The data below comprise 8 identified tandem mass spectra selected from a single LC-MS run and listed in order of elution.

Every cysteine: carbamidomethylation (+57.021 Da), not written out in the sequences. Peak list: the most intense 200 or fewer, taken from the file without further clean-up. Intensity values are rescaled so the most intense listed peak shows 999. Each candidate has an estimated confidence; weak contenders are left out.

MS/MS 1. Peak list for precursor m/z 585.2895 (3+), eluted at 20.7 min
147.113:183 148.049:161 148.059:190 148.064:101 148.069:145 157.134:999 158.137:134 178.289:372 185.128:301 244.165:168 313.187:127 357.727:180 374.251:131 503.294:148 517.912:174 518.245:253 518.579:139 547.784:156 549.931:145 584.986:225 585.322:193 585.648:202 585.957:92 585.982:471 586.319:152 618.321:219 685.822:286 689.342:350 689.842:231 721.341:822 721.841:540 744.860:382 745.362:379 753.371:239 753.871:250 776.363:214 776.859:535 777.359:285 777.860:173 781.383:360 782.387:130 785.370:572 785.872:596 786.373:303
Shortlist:
  ALQAM(+15.99)EANKYDEARK (confidence 99%)
Chemical formula: C73H120N22O26S; Mass error: +0.1 ppm; Protein: Beta-barrel assembly-enhancing protease (bepA, Q8XAD2)
Interpreted peaks: 147.113 = y1, 374.251 = y3, 503.294 = y4, 618.321 = y5, 781.383 = y6, 547.784 = y9^2, 685.822 = y11^2, 721.341 = y12^2, 785.370 = y13^2, 185.128 = b2, 313.187 = b3, 689.342 = y12-64^2, 753.371 = y13-64^2, 776.363 = y13-18^2, 776.859 = y13-17^2, 157.134 = a2, 158.137 = a2 13C, 689.842 = y12-64^2 13C, 721.841 = y12^2 13C, 753.871 = y13-64^2 13C, 777.359 = y13-17^2 13C, 777.860 = y13-17^2 13C2, 782.387 = y6 13C, 785.872 = y13^2 13C, 786.373 = y13^2 13C2

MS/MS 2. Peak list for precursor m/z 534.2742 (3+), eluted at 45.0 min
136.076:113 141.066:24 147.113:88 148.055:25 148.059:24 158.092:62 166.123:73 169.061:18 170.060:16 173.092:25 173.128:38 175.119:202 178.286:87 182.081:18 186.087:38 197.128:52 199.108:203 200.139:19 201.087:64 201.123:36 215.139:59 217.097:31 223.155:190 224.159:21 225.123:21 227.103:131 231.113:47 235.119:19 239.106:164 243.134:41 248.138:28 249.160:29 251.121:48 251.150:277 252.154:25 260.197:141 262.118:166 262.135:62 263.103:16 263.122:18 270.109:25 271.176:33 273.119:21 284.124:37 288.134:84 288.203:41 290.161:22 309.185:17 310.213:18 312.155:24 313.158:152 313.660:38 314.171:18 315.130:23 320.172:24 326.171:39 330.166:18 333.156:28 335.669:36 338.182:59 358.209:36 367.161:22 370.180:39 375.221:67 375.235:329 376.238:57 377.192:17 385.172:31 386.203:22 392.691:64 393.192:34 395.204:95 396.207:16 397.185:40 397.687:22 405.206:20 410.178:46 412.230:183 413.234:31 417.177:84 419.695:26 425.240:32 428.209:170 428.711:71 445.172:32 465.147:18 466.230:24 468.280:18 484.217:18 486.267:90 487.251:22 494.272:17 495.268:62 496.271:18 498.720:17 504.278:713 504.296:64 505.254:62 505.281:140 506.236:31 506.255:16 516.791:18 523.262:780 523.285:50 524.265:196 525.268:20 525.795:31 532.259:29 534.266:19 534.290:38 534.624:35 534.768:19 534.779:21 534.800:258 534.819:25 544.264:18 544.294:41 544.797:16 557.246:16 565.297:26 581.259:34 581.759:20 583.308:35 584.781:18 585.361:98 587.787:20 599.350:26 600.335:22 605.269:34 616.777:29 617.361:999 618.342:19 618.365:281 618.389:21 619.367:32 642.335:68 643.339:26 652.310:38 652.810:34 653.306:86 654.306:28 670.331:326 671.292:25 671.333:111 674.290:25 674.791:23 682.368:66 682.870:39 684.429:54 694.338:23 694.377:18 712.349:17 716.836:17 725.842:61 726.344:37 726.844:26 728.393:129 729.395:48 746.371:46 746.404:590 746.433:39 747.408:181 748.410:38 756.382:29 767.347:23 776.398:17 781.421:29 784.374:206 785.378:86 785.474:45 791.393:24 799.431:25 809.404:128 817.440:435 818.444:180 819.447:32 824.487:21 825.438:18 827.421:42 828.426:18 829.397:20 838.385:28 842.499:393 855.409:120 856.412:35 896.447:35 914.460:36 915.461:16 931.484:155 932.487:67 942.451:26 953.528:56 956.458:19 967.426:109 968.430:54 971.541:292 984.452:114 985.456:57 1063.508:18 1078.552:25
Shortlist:
  HISGQFNAELESIR (confidence 99%)
Chemical formula: C69H109N21O23; Mass error: +0.2 ppm; Protein: Phosphate-specific transport system accessory protein PhoU (phoU, P0A9K7)
Interpreted peaks: 175.119 = y1, 288.203 = y2, 375.235 = y3, 504.278 = y4, 617.361 = y5, 309.185 = y5^2, 746.404 = y6, 817.440 = y7, 931.484 = y8, 1078.552 = y9, 251.150 = b2, 338.182 = b3, 395.204 = b4, 523.262 = b5, 262.135 = b5^2, 670.331 = b6, 335.669 = b6^2, 784.374 = b7, 392.691 = b7^2, 855.409 = b8, 428.209 = b8^2, 984.452 = b9, 158.092 = y1-17, 271.176 = y2-17, 358.209 = y3-17, 486.267 = y4-18, 487.251 = y4-17, 599.350 = y5-18, 600.335 = y5-17, 728.393 = y6-18, 799.431 = y7-18, 914.460 = y8-17, 320.172 = b3-18, 377.192 = b4-18, 505.254 = b5-18, 506.236 = b5-17, 653.306 = b6-17, 767.347 = b7-17, 838.385 = b8-17, 419.695 = b8-17^2, 967.426 = b9-17, 484.217 = b9-17^2, 223.155 = a2, 495.268 = a5, 642.335 = a6, 756.382 = a7, 827.421 = a8, 956.458 = a9, 173.092 = internal AE-28, 173.128 = internal IS-28, 186.087 = internal GQ, 201.087 = internal AE, 201.123 = internal IS, 215.139 = internal EL-28, 225.123 = internal EL-18, 243.134 = internal EL, 262.118 = internal FN, 273.119 = internal SGQ, 312.155 = internal LES-18, 314.171 = internal AEL, 315.130 = internal NAE, 330.166 = internal LES, 333.156 = internal GQF, 386.203 = internal ISGQ, 224.159 = a2 13C, 252.154 = b2 13C, 263.122 = internal FN 13C, 376.238 = y3 13C, 393.192 = b7^2 13C, 396.207 = b4 13C, 428.711 = b8^2 13C, 496.271 = a5 13C, 505.281 = y4 13C, 506.255 = b5-18 13C, 524.265 = b5 13C, 525.268 = b5 13C2, 618.365 = y5 13C, 619.367 = y5 13C2, 643.339 = a6 13C, 654.306 = b6-17 13C, 671.333 = b6 13C, 729.395 = y6-18 13C, 747.408 = y6 13C, 748.410 = y6 13C2, 785.378 = b7 13C, 818.444 = y7 13C, 819.447 = y7 13C2, 828.426 = a8 13C, 856.412 = b8 13C, 915.461 = y8-17 13C, 932.487 = y8 13C, 968.430 = b9-17 13C, 985.456 = b9 13C

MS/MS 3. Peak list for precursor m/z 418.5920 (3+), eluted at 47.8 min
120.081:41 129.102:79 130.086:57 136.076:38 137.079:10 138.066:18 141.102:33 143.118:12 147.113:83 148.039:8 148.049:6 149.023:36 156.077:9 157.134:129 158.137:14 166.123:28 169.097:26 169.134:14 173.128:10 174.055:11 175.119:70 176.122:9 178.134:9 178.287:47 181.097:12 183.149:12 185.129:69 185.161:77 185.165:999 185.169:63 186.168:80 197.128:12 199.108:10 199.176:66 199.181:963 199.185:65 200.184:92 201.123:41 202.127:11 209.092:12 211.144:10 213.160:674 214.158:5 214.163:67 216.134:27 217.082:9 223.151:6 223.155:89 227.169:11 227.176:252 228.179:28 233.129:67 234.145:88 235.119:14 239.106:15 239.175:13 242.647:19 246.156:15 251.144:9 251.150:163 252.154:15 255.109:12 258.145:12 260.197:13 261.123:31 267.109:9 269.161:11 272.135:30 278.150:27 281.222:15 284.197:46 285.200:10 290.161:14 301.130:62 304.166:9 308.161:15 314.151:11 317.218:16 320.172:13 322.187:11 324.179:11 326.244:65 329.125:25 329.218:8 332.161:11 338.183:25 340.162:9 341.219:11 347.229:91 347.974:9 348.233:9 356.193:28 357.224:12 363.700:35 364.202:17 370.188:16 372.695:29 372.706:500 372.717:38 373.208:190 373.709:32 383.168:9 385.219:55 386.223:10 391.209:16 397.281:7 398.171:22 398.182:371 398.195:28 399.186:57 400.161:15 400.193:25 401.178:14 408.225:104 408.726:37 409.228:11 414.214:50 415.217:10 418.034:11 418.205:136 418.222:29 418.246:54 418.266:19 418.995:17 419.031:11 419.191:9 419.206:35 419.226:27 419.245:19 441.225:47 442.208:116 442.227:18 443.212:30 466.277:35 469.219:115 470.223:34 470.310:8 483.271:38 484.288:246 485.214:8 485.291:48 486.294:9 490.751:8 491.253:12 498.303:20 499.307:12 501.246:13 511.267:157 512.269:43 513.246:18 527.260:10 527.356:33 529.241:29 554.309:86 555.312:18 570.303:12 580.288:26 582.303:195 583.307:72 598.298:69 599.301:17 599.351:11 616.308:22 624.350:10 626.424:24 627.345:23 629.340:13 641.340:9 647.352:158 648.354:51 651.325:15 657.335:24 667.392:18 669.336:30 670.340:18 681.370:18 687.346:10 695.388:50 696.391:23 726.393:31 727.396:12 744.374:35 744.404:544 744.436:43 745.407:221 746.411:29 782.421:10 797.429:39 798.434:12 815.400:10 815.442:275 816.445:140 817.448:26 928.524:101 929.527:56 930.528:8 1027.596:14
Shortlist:
  IIVLAPYHISK (confidence 99%)
Chemical formula: C61H100N14O14; Mass error: -0.1 ppm; Protein: Transcriptional regulator GadE (gadE, P63206)
Interpreted peaks: 147.113 = y1, 234.145 = y2, 347.229 = y3, 484.288 = y4, 242.647 = y4^2, 647.352 = y5, 324.179 = y5^2, 744.404 = y6, 372.706 = y6^2, 815.442 = y7, 408.225 = y7^2, 928.524 = y8, 1027.596 = y9, 227.176 = b2, 326.244 = b3, 129.102 = y1-18, 130.086 = y1-17, 216.134 = y2-18, 329.218 = y3-18, 466.277 = y4-18, 629.340 = y5-18, 726.393 = y6-18, 363.700 = y6-18^2, 797.429 = y7-18, 199.181 = a2, 141.102 = internal AP-28, 157.134 = internal LA-28, 169.097 = internal AP, 173.128 = internal IS-28, 185.129 = internal LA, 185.165 = internal IV-28, 201.123 = internal IS, 213.160 = internal IV, 223.155 = internal HI-28, 233.129 = internal PY-28, 251.150 = internal HI, 261.123 = internal PY, 284.197 = internal VLA, 301.130 = internal YH, 320.172 = internal HIS-18, 332.161 = internal APY, 338.183 = internal HIS, 397.281 = internal IVLA, 398.182 = internal PYH, 414.214 = internal YHI, 469.219 = internal APYH, 501.246 = internal YHIS, 511.267 = internal PYHI, 598.298 = internal PYHIS, 136.076 = imm(Y), 137.079 = imm(Y) 13C, 158.137 = internal LA-28 13C, 186.168 = internal IV-28 13C, 200.184 = a2 13C, 202.127 = internal IS 13C, 214.163 = internal IV 13C, 228.179 = b2 13C, 252.154 = internal HI 13C, 285.200 = internal VLA 13C, 348.233 = y3 13C, 364.202 = y6-18^2 13C, 373.208 = y6^2 13C, 373.709 = y6^2 13C2, 399.186 = internal PYH 13C, 408.726 = y7^2 13C, 409.228 = y7^2 13C2, 415.217 = internal YHI 13C, 470.223 = internal APYH 13C, 485.291 = y4 13C, 486.294 = y4 13C2, 512.269 = internal PYHI 13C, 599.301 = internal PYHIS 13C, 648.354 = y5 13C, 727.396 = y6-18 13C, 745.407 = y6 13C, 746.411 = y6 13C2, 798.434 = y7-18 13C, 816.445 = y7 13C, 817.448 = y7 13C2, 929.527 = y8 13C, 930.528 = y8 13C2

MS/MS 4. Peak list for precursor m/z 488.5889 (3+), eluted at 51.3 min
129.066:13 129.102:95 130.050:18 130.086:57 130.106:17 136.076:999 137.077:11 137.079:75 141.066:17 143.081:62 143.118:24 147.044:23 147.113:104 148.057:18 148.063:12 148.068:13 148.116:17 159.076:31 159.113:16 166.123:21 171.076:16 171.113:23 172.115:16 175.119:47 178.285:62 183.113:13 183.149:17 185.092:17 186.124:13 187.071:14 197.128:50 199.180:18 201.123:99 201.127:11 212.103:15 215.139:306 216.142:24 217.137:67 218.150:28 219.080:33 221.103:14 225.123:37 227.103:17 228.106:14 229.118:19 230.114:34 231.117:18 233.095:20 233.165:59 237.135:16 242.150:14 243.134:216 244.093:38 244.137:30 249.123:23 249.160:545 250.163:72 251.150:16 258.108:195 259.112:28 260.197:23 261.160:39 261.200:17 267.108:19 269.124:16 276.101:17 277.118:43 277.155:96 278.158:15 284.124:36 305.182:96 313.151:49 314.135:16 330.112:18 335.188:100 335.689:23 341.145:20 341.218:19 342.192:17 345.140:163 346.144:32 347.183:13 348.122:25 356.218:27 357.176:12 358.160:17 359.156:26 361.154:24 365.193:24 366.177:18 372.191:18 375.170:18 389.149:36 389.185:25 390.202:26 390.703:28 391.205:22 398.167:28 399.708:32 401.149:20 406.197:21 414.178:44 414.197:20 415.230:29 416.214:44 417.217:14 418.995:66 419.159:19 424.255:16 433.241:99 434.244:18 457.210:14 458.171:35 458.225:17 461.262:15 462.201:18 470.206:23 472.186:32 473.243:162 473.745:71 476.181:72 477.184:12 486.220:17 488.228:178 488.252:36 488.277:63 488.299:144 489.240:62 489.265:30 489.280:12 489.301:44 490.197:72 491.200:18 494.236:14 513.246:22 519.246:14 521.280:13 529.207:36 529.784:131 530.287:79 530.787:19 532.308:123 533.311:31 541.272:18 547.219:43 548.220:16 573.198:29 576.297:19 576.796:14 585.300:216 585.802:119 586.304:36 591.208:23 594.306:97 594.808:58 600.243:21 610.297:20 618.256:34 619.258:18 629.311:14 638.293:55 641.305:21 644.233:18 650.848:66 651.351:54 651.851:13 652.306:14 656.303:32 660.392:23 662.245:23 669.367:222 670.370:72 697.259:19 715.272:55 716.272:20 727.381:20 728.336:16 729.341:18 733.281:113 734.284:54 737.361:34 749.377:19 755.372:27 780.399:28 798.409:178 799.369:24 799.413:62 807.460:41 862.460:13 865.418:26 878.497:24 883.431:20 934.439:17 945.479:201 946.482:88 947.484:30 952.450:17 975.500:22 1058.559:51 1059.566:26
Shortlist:
  YLELFEHVQSAK (confidence 99%)
Chemical formula: C68H102N16O20; Mass error: -0.5 ppm; Protein: Cytoplasmic trehalase (treF, P62602)
Interpreted peaks: 147.113 = y1, 218.150 = y2, 305.182 = y3, 433.241 = y4, 532.308 = y5, 669.367 = y6, 335.188 = y6^2, 798.409 = y7, 399.708 = y7^2, 945.479 = y8, 473.243 = y8^2, 1058.559 = y9, 529.784 = y9^2, 594.306 = y10^2, 650.848 = y11^2, 277.155 = b2, 406.197 = b3, 129.102 = y1-18, 130.086 = y1-17, 201.123 = y2-17, 415.230 = y4-18, 416.214 = y4-17, 780.399 = y7-18, 390.703 = y7-18^2, 585.300 = y10-18^2, 249.160 = a2, 141.066 = internal SA-18, 159.076 = internal SA, 215.139 = internal LE-28, 225.123 = internal LE-18, 233.165 = internal LF-28, 237.135 = internal HV, 243.134 = internal LE, 249.123 = internal FE-28, 261.160 = internal LF, 267.108 = internal EH, 277.118 = internal FE, 356.218 = internal LEL, 365.193 = internal HVQ, 366.177 = internal EHV, 372.191 = internal ELF-18, 390.202 = internal ELF, 414.178 = internal FEH, 494.236 = internal EHVQ, 513.246 = internal FEHV, 519.246 = internal ELFE, 136.076 = imm(Y), 130.106 = y1-18 13C, 137.079 = imm(Y) 13C, 216.142 = internal LE-28 13C, 244.137 = internal LE 13C, 250.163 = a2 13C, 278.158 = b2 13C, 335.689 = y6^2 13C, 391.205 = y7-18^2 13C, 417.217 = y4-17 13C, 434.244 = y4 13C, 473.745 = y8^2 13C, 530.287 = y9^2 13C, 530.787 = y9^2 13C2, 533.311 = y5 13C, 585.802 = y10-18^2 13C, 586.304 = y10-18^2 13C2, 594.808 = y10^2 13C, 651.351 = y11^2 13C, 651.851 = y11^2 13C2, 670.370 = y6 13C, 799.413 = y7 13C, 946.482 = y8 13C, 947.484 = y8 13C2, 1059.566 = y9 13C

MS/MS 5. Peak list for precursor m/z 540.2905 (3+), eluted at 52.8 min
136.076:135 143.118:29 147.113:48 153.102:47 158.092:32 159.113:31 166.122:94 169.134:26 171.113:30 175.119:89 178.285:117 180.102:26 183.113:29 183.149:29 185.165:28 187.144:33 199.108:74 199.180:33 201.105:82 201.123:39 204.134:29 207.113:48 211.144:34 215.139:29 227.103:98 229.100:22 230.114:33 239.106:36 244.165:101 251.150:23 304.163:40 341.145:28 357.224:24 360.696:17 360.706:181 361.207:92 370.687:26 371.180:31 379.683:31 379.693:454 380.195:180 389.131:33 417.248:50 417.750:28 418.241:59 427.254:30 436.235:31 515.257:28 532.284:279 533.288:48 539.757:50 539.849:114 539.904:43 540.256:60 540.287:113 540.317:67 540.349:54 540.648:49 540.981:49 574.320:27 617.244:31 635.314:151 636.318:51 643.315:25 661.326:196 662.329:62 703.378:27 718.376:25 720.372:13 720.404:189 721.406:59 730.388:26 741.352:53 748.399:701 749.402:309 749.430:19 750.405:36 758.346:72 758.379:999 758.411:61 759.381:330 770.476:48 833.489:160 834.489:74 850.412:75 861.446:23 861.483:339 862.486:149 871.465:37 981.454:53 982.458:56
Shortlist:
  SLRDYLLPENSGVR (confidence 99%)
Chemical formula: C70H115N21O23; Mass error: +1.4 ppm; Protein: Chromosome partition protein MukB (mukB, Q8XDG0)
Interpreted peaks: 175.119 = y1, 418.241 = y4, 532.284 = y5, 661.326 = y6, 758.379 = y7, 379.693 = y7^2, 871.465 = y8, 436.235 = y8^2, 201.123 = b2, 357.224 = b3, 635.314 = b5, 748.399 = b6, 861.483 = b7, 158.092 = y1-17, 515.257 = y5-17, 643.315 = y6-18, 741.352 = y7-17, 370.687 = y7-18^2, 371.180 = y7-17^2, 183.113 = b2-18, 730.388 = b6-18, 720.404 = a6, 833.489 = a7, 540.287 = p^3, 183.149 = internal LP-28, 199.108 = internal PE-28, 211.144 = internal LP, 227.103 = internal PE, 341.145 = internal PEN, 136.076 = imm(Y), 380.195 = y7^2 13C, 533.288 = y5 13C, 636.318 = b5 13C, 662.329 = y6 13C, 721.406 = a6 13C, 749.402 = b6 13C, 750.405 = b6 13C2, 759.381 = y7 13C, 834.489 = a7 13C, 862.486 = b7 13C

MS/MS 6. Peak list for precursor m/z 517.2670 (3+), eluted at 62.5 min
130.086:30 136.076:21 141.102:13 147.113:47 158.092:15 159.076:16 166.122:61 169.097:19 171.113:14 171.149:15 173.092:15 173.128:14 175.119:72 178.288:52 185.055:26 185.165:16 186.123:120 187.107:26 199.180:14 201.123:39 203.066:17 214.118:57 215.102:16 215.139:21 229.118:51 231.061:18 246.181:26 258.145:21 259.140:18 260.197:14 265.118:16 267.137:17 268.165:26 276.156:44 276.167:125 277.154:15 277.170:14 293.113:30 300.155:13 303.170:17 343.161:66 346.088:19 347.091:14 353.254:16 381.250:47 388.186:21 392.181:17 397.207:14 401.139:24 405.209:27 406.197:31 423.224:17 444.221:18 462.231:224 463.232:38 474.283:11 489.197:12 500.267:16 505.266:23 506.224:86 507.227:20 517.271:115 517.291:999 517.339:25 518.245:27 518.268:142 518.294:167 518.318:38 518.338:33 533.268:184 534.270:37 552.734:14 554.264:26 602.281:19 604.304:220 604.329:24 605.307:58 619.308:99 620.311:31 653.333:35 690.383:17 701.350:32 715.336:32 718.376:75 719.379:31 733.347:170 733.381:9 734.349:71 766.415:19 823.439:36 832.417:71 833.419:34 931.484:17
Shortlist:
  NVEYLVVEAAGETR (confidence 99%)
Chemical formula: C67H108N18O24; Mass error: +0.5 ppm; Protein: Protein rof (rof, P0AFW8)
Interpreted peaks: 175.119 = y1, 276.167 = y2, 405.209 = y3, 462.231 = y4, 533.268 = y5, 267.137 = y5^2, 604.304 = y6, 733.347 = y7, 832.417 = y8, 931.484 = y9, 214.118 = b2, 343.161 = b3, 506.224 = b4, 619.308 = b5, 718.376 = b6, 158.092 = y1-17, 259.140 = y2-17, 388.186 = y3-17, 444.221 = y4-18, 715.336 = y7-18, 489.197 = b4-17, 602.281 = b5-17, 701.350 = b6-17, 186.123 = a2, 690.383 = a6, 201.123 = internal VE-28, 229.118 = internal VE, 265.118 = internal EY-28, 277.154 = internal YL, 293.113 = internal EY, 300.155 = internal VEA, 392.181 = internal VEY, 406.197 = internal EYL, 505.266 = internal VEYL, 136.076 = imm(Y), 277.170 = y2 13C, 463.232 = y4 13C, 507.227 = b4 13C, 534.270 = y5 13C, 605.307 = y6 13C, 620.311 = b5 13C, 719.379 = b6 13C, 734.349 = y7 13C, 833.419 = y8 13C

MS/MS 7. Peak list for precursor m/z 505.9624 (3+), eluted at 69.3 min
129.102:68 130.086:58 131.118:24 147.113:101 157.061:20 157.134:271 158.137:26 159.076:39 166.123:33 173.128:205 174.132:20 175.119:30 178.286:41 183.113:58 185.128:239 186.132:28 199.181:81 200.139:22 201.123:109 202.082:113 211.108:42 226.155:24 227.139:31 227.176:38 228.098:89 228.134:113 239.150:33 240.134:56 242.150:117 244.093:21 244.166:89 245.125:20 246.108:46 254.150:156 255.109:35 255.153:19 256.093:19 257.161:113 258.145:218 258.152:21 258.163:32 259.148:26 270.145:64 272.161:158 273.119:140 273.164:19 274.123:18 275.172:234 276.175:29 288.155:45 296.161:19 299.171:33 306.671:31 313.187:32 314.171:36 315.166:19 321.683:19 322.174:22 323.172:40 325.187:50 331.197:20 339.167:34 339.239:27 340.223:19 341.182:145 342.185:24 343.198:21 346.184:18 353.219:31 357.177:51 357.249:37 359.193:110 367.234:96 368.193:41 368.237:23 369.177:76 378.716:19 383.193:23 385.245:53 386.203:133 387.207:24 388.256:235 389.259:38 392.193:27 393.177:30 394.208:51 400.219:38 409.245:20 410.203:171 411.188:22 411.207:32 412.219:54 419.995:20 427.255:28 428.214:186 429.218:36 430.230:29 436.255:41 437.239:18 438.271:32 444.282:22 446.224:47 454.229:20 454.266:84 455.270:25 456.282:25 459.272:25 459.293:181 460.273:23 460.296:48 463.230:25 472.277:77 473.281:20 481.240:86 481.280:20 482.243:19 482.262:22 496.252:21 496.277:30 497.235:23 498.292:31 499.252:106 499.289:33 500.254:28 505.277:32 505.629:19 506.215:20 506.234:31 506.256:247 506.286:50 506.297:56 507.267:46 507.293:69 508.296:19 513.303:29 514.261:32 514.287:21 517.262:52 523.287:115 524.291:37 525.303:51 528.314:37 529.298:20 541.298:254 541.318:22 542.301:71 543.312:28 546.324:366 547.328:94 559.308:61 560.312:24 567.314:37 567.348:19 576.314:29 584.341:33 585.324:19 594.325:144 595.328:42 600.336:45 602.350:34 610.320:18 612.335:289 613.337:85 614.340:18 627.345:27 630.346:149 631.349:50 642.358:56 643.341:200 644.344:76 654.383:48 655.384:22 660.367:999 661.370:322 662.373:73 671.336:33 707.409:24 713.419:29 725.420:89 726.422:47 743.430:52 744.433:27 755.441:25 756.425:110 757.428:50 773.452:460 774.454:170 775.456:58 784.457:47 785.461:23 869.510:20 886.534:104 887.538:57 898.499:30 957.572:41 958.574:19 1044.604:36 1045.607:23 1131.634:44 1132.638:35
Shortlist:
  LASLSSALLNSALQK (confidence 99%)
Chemical formula: C66H118N18O22; Mass error: -0.9 ppm; Protein: Bifunctional protein PutA (putA, P09546)
Interpreted peaks: 147.113 = y1, 275.172 = y2, 388.256 = y3, 459.293 = y4, 546.324 = y5, 660.367 = y6, 773.452 = y7, 886.534 = y8, 957.572 = y9, 1044.604 = y10, 1131.634 = y11, 185.128 = b2, 272.161 = b3, 385.245 = b4, 472.277 = b5, 559.308 = b6, 630.346 = b7, 743.430 = b8, 129.102 = y1-18, 130.086 = y1-17, 257.161 = y2-18, 258.145 = y2-17, 528.314 = y5-18, 529.298 = y5-17, 642.358 = y6-18, 643.341 = y6-17, 321.683 = y6-18^2, 322.174 = y6-17^2, 755.441 = y7-18, 756.425 = y7-17, 378.716 = y7-17^2, 869.510 = y8-17, 254.150 = b3-18, 367.234 = b4-18, 454.266 = b5-18, 541.298 = b6-18, 612.335 = b7-18, 725.420 = b8-18, 157.134 = a2, 244.166 = a3, 357.249 = a4, 444.282 = a5, 602.350 = a7, 159.076 = internal AS, 173.128 = internal SL-28, 183.113 = internal SL-18, 199.181 = internal LL-28, 200.139 = internal LN-28, 201.123 = internal SL, 202.082 = internal NS, 227.176 = internal LL, 228.098 = internal SSA-18, 228.134 = internal LN, 242.150 = internal LQ, 246.108 = internal SSA, 255.109 = internal NSA-18, 270.145 = internal SLS-18, 273.119 = internal NSA, 288.155 = internal SLS, 313.187 = internal ALQ, 315.166 = internal LNS, 359.193 = internal ASLS, 386.203 = internal LNSA, 400.219 = internal SALQ, 158.137 = a2 13C, 174.132 = internal SL-28 13C, 186.132 = b2 13C, 255.153 = b3-18 13C, 258.163 = y2-18 13C, 259.148 = y2-17 13C, 273.164 = b3 13C, 274.123 = internal NSA 13C, 276.175 = y2 13C, 368.237 = b4-18 13C, 387.207 = internal LNSA 13C, 389.259 = y3 13C, 455.270 = b5-18 13C, 460.296 = y4 13C, 473.281 = b5 13C, 542.301 = b6-18 13C, 547.328 = y5 13C, 560.312 = b6 13C, 613.337 = b7-18 13C, 614.340 = b7-18 13C2, 631.349 = b7 13C, 644.344 = y6-17 13C, 661.370 = y6 13C, 662.373 = y6 13C2, 726.422 = b8-18 13C, 744.433 = b8 13C, 757.428 = y7-17 13C, 774.454 = y7 13C, 775.456 = y7 13C2, 887.538 = y8 13C, 958.574 = y9 13C, 1045.607 = y10 13C, 1132.638 = y11 13C

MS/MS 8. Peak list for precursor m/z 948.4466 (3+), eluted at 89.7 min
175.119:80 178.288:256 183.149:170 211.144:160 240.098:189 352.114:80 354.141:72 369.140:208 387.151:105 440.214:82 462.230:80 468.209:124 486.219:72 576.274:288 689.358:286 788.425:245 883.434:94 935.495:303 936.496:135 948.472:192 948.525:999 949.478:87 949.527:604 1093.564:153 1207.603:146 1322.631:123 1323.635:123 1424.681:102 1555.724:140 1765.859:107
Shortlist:
  EQEVYMGEIPLMTDNGTFVINGTER (confidence 90%)
Chemical formula: C122H191N31O43S2; Mass error: +0.9 ppm; Protein: DNA-directed RNA polymerase subunit beta (rpoB, P0A8V4)
Interpreted peaks: 175.119 = y1, 462.230 = y4, 576.274 = y5, 689.358 = y6, 788.425 = y7, 935.495 = y8, 1093.564 = y10, 1207.603 = y11, 1322.631 = y12, 387.151 = b3, 486.219 = b4, 240.098 = b2-18, 369.140 = b3-18, 468.209 = b4-18, 183.149 = internal IP-28, 211.144 = internal IP, 936.496 = y8 13C, 1323.635 = y12 13C

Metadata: Sample: Escherichia coli. Anti-FLAG pulldown with TEV elution; sulfo-SDA crosslinking (50-1000 µM) with UV stimulation at 365 nm; LysC/trypsin digestion; Superdex peptide SEC fractionation; nanoLC on 50 cm EASY-Spray C18; Orbitrap Fusion Lumos DDA with HCD; xiSEARCH. Experimental condition: run type: fraction series; strain: K12; material: affinity pull-down eluate from cell lysate; genotype: SPA-tagged nusG; treatment: anti-FLAG pull-down, bait NusG; extract: sulfo-SDA crosslinked tryptic peptides, peptide size exclusion fraction; fraction: SEC fraction 10. Proteins were cut into peptides with trypsin. Acquisition was done on Orbitrap Fusion Lumos.